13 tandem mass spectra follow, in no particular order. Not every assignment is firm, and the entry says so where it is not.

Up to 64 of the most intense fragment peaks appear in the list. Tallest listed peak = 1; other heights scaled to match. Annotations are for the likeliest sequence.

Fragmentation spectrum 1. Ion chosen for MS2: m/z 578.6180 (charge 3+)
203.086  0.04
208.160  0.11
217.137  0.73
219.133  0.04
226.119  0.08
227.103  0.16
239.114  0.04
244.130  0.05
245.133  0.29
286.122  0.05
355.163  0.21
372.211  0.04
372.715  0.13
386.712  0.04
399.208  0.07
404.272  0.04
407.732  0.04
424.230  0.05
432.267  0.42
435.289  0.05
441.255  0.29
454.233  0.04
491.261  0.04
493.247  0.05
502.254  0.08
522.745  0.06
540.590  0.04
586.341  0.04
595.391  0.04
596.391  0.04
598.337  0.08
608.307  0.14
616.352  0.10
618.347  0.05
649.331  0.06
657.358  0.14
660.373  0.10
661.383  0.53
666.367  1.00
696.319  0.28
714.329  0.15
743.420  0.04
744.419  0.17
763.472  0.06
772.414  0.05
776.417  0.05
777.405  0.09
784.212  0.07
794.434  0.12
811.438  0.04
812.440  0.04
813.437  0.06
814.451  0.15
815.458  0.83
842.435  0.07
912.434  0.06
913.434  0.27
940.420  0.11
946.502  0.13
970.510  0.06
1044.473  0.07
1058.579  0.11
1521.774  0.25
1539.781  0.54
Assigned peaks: y3 +PYR(+6.02) 441.255; y5 +PQ 666.367; y6 +Q 794.434; b6 714.329; b8 +PE 940.420; y3-NH3 424.230; y6-NH3 777.405; y8-NH3++ 502.254; b4-H3PO4 432.267; b6-H3PO4 616.352; b6-H2O 696.319; b9-H3PO4 970.510; a8 912.434; internal-PEQ 355.163
Sequence: R(+6.02)TS(+79.97)VPSPEQPQPYR(+6.02) [65%] or R(+6.02)T(+79.97)SVPSPEQPQPYR(+6.02) [20%] or none of these [15%]
Same sequence; the site is what is uncertain.

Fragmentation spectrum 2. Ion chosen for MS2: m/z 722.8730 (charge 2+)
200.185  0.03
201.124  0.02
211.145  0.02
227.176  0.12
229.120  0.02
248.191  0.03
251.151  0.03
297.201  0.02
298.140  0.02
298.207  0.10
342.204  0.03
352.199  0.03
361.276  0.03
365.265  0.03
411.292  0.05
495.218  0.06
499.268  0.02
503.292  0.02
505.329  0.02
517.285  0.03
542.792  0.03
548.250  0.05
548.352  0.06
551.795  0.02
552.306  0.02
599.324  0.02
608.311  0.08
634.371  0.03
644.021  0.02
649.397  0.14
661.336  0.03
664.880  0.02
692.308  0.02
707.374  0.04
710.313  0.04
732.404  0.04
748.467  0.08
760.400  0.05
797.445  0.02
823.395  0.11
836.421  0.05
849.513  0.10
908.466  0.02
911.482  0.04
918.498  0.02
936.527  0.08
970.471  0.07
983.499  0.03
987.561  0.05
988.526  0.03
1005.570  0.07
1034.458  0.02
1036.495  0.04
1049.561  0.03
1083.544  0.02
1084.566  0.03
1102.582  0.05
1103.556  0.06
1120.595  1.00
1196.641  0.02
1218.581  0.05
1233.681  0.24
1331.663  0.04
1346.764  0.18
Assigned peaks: y2 +FK(+4.03) 298.207; y3 +L 411.292; y4 +H 548.352; y5 +T 649.397; y6 +V 748.467; y7 +T 849.513; y9 +S(+79.97)S 1103.556; y10 +D 1218.581; y11 +L 1331.663; b2 +LL 227.176; b3 +D 342.204; b9 1034.458; y9-H3PO4 1005.570; y9-H3PO4++ 503.292; y10-H3PO4 1120.595; y11-H3PO4 1233.681; b10-H3PO4 1049.561; b11-H3PO4 1196.641; internal-TV 201.124; internal-LD 229.120; internal-HL 251.151; internal-THL 352.199; internal-THLF 499.268
Sequence: LLDS(+79.97)STVTHLFK(+4.03) [55%] or LLDSS(+79.97)TVTHLFK(+4.03) [40%]
Same sequence; the site is what is uncertain.

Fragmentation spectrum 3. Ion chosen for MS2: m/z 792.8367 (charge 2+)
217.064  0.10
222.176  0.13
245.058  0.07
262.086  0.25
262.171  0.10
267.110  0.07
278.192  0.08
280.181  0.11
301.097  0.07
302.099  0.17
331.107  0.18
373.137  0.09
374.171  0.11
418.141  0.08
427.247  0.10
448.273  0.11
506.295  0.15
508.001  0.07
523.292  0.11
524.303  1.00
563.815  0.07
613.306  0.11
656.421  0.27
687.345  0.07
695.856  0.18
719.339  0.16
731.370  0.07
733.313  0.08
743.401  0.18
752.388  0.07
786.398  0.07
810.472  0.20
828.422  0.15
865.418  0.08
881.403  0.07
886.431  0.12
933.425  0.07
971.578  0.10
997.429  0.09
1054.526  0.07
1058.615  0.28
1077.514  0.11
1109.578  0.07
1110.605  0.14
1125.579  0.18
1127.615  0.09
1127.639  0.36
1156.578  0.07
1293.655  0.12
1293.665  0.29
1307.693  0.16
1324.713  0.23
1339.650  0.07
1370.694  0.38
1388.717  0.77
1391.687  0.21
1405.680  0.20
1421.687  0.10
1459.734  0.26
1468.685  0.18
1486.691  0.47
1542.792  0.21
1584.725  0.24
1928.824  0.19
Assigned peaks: y2 +EK(+4.03) 280.181; y3 +F 427.247; y4 +P 524.303; y5 +K(+4.03) 656.421; y9 1156.578; b2 +M(+15.99)N 262.086; y2-H2O 262.171; y4-H2O 506.295; y8-H3PO4 971.578; y9-H3PO4 1058.615; y10-H3PO4++ 613.306; y11-H3PO4 1339.650; b2-NH3 245.058; b3-H3PO4 331.107; b4-H3PO4 418.141; internal-PFE 374.171
Sequence: M(+15.99)NS(+79.97)SFS(+79.97)VK(+4.03)PFEK(+4.03) [95%]
Precursor mass error: +0.3 ppm
Cleavages seen: 6 of 11

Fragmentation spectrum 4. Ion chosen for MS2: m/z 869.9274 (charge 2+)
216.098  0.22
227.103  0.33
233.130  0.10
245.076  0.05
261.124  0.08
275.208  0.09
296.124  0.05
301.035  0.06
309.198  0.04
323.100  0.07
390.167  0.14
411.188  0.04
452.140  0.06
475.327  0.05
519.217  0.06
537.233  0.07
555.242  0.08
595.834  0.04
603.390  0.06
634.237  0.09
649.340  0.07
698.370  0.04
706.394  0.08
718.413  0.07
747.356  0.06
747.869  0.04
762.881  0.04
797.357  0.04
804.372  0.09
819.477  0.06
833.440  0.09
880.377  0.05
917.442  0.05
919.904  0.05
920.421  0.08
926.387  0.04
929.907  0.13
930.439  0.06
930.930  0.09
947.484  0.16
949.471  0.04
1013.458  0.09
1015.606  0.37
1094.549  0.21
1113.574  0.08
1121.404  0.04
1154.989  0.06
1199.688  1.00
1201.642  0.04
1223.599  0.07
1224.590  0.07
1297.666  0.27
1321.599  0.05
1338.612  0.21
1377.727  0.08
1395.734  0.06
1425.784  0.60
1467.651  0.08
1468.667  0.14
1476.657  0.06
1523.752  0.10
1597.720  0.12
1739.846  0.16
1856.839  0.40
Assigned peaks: y2 +QR(+6.02) 309.198; y6 804.372; y7 +L 917.442; y9 +PV 1113.574; y11 +PS 1297.666; y11++ 649.340; y13 +PE 1523.752; b2 +SQ 216.098; y6-H3PO4 706.394; y7-H3PO4 819.477; y9-H3PO4 1015.606; y11-H3PO4 1199.688; y13-H3PO4 1425.784; b3-NH3 296.124; internal-PE 227.103; internal-PEPS 411.188
Sequence: SQPEPSPVLSQLS(+79.97)QR(+6.02) [65%] or SQPEPSPVLS(+79.97)QLSQR(+6.02) [20%] or none of these [15%]
Same sequence; the site is what is uncertain.

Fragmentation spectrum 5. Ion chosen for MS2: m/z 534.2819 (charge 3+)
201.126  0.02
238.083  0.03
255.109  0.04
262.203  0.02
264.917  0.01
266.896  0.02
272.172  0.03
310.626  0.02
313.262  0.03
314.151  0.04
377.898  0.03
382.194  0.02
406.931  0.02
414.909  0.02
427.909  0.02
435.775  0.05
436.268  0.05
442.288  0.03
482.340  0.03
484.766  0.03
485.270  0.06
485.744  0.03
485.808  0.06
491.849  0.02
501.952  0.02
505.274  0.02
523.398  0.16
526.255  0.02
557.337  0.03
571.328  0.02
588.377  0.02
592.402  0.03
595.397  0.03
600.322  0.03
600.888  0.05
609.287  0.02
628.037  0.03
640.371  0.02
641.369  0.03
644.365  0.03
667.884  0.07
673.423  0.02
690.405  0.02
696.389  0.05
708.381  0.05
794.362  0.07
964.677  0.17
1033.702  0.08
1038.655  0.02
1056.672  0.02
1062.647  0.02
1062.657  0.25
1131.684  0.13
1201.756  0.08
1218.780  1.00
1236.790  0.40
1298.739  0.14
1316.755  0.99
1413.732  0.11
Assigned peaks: y2 +K(+4.03)R(+6.02) 313.262; y4 +PL 523.398; y4++ 262.203; y5 +S(+79.97) 690.405; y8 +PLR(+6.02) 1062.657; y11++ +GQS 667.884; y8-H3PO4 964.677; y9-H2O 1131.684; y11-H3PO4 1236.790; y11-H2O 1316.755
Sequence: S(+79.97)VGQSPLR(+6.02)S(+79.97)PLK(+4.03)R(+6.02) [45%] or SVGQS(+79.97)PLR(+6.02)S(+79.97)PLK(+4.03)R(+6.02) [5%] or none of these [50%]
Same sequence; the site is what is uncertain.

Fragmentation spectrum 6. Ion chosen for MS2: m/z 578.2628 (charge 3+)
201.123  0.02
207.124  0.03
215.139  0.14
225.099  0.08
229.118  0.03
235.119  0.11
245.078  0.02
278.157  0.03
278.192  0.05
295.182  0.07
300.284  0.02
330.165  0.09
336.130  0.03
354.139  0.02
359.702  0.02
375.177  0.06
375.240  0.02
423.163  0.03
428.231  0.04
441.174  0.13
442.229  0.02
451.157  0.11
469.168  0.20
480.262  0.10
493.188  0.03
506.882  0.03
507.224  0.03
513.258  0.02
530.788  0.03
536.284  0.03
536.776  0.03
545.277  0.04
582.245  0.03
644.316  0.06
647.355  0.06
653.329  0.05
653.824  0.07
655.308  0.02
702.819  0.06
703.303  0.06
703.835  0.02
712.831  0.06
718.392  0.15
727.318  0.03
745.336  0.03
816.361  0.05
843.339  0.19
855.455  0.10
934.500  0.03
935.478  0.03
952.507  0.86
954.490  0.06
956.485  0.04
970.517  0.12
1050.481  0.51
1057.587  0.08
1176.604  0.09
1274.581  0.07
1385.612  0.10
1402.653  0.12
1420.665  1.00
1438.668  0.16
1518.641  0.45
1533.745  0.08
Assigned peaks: y2 +NR(+6.02) 295.182; y6 745.336; y9 +PHA 1050.481; y11 +SH 1274.581; y13 +DE 1518.641; y13+++ 506.882; b2 +TL 215.139; b3 +D 330.165; y2-NH3 278.157; y6-H3PO4 647.355; y6-H2O 727.318; y7-H3PO4 718.392; y7-H3PO4++ 359.702; y8-H3PO4 855.455; y8-H3PO4++ 428.231; y9-H3PO4 952.507; y11-H3PO4 1176.604; y12-H2O 1385.612; y12-H3PO4++ 653.329; y13-H3PO4 1420.665; y14-H3PO4 1533.745; internal-LD-CO 201.123; internal-HP-CO 207.124; internal-SH 225.099; internal-LD 229.118; internal-HP 235.119; internal-DE 245.078; internal-ESH-H2O 336.130; internal-ESH 354.139; internal-S(+79.97)PSV 451.157; internal-DESH 469.168; y12-H3PO4++ M+1 653.824
Sequence: TLDESHPHAS(+79.97)PSVNR(+6.02) [80%] or TLDESHPHASPS(+79.97)VNR(+6.02) [20%]
Same sequence; the site is what is uncertain.

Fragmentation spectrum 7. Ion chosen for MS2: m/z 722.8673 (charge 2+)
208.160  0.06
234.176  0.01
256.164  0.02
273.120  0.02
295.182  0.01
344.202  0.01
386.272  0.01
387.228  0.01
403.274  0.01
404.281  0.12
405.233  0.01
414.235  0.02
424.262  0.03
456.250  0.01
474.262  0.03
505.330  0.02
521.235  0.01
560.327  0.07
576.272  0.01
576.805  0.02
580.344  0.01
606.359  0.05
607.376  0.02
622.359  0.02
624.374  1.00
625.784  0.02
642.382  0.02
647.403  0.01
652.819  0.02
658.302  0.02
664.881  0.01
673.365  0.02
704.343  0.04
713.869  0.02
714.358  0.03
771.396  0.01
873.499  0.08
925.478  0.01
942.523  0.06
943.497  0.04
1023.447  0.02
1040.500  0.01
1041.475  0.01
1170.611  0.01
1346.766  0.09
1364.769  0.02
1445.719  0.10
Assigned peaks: y2 +GK(+4.03) 208.160; y4 +PV 404.281; y5 +T 505.330; y7 +AA 647.403; y9 +PE 873.499; y10 +S(+79.97) 1040.500; b3 +NGT 273.120; b10++ 521.235; y4-H2O 386.272; y10-H3PO4 942.523; b4-H2O 387.228; b5-H3PO4 474.262; b8-H3PO4 771.396; b10-H2O 1023.447; prec-H2O++ 713.869; prec-NH3++ 714.358
Sequence: NGTK(+4.03)S(+79.97)PEAATPVGK(+4.03) [99%]
Precursor mass error: -0.7 ppm
Cleavages seen: 7 of 13

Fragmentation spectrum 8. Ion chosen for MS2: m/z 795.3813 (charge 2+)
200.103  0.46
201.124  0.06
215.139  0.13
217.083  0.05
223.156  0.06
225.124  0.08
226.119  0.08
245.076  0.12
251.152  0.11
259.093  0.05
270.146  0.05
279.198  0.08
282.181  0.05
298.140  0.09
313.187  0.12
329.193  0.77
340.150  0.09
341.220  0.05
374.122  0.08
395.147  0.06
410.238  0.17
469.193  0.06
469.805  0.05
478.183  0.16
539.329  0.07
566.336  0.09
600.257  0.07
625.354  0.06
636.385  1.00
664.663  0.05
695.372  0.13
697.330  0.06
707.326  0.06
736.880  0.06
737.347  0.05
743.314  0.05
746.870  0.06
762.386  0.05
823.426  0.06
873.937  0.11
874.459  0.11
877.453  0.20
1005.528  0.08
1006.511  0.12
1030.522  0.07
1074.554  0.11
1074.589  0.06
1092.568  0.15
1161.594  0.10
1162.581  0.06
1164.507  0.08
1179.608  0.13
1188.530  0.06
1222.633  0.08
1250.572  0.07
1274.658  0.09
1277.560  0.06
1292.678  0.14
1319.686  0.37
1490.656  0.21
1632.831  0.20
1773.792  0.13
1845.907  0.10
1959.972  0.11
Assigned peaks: y2 +QK(+4.03) 279.198; y3 +M 410.238; y5 +GV 566.336; y6 +E 695.372; y7 +Q 823.426; y11 1277.560; b2 +AQ 200.103; b3 +L 313.187; y9-H3PO4 1005.528; y10-H3PO4 1092.568; y11-H3PO4 1179.608; y12-H3PO4 1292.678
Sequence: AQLSSS(+79.97)LQEGVMQK(+4.03) [85%] or AQLSS(+79.97)SLQEGVMQK(+4.03) [10%]
Same sequence; the site is what is uncertain.
Precursor mass error: +0.7 ppm
Cleavages seen: 7 of 13

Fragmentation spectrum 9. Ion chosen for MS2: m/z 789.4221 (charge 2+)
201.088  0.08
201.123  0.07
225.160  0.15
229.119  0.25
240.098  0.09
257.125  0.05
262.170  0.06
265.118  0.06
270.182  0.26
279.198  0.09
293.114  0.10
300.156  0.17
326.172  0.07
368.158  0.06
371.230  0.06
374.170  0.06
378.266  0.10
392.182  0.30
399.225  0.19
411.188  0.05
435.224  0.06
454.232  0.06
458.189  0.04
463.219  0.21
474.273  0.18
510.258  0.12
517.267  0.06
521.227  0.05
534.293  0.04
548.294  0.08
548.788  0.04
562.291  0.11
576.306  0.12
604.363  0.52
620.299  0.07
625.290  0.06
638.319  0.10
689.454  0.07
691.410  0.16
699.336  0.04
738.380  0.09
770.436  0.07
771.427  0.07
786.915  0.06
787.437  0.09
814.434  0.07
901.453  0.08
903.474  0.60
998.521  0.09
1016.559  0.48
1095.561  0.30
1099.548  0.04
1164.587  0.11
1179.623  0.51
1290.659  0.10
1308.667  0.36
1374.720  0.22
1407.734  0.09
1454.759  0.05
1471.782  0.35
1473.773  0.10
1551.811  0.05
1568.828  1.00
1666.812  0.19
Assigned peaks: y2 +QK(+4.03) 279.198; y3 +V 378.266; y5 +PE 604.363; y8 +DPS 903.474; y9 +L 1016.559; y10 +Y 1179.623; y11 +E 1308.667; y12 +V 1407.734; b3 +VAV 270.182; b4 +E 399.225; b5 +Y 562.291; y2-NH3 262.170; y7-H2O 770.436; y7-NH3 771.427; y11-H2O 1290.659; a4 371.230; a5 534.293; internal-AVE 300.156; internal-LDP 326.172; internal-VEY-H2O 374.170; internal-VEY 392.182; internal-PSPE 411.188; internal-PEVQ 454.232; internal-AVEY 463.219; internal-PSPEV 510.258; internal-EYLD 521.227; internal-PSPEVQ 638.319
Sequence: VAVEYLDPSPEVQK(+4.03) [99%]
Precursor mass error: +0.6 ppm
Cleavages seen: 8 of 13

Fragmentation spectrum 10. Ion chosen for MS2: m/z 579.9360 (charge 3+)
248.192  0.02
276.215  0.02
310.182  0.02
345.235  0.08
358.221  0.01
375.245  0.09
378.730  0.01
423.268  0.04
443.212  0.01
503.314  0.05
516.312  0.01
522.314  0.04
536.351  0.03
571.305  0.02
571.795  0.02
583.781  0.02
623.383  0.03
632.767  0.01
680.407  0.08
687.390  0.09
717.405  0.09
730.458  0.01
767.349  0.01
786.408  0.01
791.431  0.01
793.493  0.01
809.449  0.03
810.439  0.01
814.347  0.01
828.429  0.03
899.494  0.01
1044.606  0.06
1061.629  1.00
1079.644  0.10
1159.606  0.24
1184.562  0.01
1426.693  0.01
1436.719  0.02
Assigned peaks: y2 +ER(+6.02) 310.182; y3 +L 423.268; y4 +L 536.351; y5 +S 623.383; y6 +G 680.407; y7 +E 809.449; y7-H2O 791.431
Sequence: QR(+6.02)GS(+79.97)ENGNEGSLLER(+6.02) [90%]
Precursor mass error: -1.1 ppm
Cleavages seen: 6 of 14

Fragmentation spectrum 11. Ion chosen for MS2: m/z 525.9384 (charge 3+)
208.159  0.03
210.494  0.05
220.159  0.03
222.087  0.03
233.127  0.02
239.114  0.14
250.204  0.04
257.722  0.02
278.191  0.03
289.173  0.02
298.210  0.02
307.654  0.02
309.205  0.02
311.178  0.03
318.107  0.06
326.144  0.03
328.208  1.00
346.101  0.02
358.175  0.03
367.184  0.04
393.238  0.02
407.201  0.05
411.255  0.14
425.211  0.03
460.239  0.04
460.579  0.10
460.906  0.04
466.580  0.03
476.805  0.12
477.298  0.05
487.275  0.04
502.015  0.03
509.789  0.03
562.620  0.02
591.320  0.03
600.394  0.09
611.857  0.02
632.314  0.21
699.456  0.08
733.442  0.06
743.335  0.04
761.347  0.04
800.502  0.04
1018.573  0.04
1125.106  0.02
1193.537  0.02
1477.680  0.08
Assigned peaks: y3 +PYK(+4.03) 411.255; y5 +GK(+4.03) 600.394; y6 +V 699.456; y7 +T 800.502; b2 +TH 239.114; b3 +S 326.144; b4 +V 425.211; b4-H2O 407.201
Sequence: THSVSS(+79.97)PTVGK(+4.03)PYK(+4.03) [70%] or THSVS(+79.97)SPTVGK(+4.03)PYK(+4.03) [25%]
Same sequence; the site is what is uncertain.

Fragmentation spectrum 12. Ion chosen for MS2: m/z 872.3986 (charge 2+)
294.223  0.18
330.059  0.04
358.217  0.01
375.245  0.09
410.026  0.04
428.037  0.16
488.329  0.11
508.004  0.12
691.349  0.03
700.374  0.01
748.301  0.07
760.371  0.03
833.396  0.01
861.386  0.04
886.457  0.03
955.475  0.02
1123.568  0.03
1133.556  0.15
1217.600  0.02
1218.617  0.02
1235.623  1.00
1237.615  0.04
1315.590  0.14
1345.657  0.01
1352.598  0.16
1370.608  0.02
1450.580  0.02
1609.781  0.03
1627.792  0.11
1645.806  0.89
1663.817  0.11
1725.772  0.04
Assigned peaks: y2 +LR(+6.02) 294.223; y6 700.374; y7 +W 886.457; b6 691.349; b12 1450.580; y8-H3PO4 955.475; b7-H3PO4 760.371; b12-H3PO4 1352.598
Sequence: GLER(+6.02)NDS(+79.97)WGSFDLR(+6.02) [90%]
Precursor mass error: +0.6 ppm
Cleavages seen: 4 of 13

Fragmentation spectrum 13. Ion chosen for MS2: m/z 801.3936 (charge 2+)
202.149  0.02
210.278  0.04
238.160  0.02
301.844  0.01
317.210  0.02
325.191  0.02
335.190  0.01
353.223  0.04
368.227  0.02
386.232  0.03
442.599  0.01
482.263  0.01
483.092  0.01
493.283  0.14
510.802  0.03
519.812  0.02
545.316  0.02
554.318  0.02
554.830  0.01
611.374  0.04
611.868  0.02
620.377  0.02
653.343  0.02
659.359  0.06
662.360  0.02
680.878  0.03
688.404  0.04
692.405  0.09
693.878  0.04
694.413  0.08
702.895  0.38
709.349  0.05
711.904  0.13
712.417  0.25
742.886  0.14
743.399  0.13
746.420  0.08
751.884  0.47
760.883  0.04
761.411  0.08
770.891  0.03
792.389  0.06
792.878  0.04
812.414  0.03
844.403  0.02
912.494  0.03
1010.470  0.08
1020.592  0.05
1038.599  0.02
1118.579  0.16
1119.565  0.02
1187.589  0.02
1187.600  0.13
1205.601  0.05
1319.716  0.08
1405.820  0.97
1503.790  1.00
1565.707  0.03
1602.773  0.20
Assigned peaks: y3 +ATR(+6.02) 353.223; y4 +E 482.263; y6 +PL 692.405; y9 +PR(+6.02)S(+79.97) 1118.579; y11++ +K(+4.03)S(+79.97) 709.349; b3 +SPK(+4.03) 317.210; b6 +S(+79.97)PR(+6.02) 743.399; y7-H3PO4 761.411; y9-H3PO4 1020.592; y9-H3PO4++ 510.802; y10-H3PO4 1187.600; y11-H3PO4 1319.716; b4-H3PO4 386.232; b7-H3PO4 812.414; prec-H2O++ 792.389; prec-NH3++ 792.878
Sequence: SPK(+4.03)S(+79.97)PR(+6.02)S(+79.97)PLEATR(+6.02) [65%] or S(+79.97)PK(+4.03)SPR(+6.02)S(+79.97)PLEATR(+6.02) [35%]
Same sequence; the site is what is uncertain.

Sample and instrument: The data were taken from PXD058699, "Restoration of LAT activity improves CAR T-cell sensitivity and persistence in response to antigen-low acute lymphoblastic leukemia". Sample: Homo sapiens. The digestion used trypsin. Run on Q Exactive HF-X. These are deconvoluted peaks, so an ion of higher charge, the precursor included, can appear at its 1+ m/z.